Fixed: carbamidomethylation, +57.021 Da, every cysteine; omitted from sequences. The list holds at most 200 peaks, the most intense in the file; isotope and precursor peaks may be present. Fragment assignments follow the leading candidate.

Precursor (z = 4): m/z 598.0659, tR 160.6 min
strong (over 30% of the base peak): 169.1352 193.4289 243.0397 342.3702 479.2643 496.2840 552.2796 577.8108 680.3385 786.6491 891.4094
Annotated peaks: b9++ 496.2840, y4 552.2796, b10++ 577.8108, y5 680.3385, y7-NH3 891.4094
Rank 1: LKGIEELAHYIVDEVQDVYR
Posterior probability: 0.60

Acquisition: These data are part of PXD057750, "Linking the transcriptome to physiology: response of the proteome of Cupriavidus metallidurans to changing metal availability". The sample is from Cupriavidus metallidurans CH34. Sample conditions: medium: Tris-buffered mineral salt medium with sodium gluconate. The peptides come from proteins digested with trypsin. Tandem mass spectra were obtained on Orbitrap Exploris 480 by means of HCD fragmentation.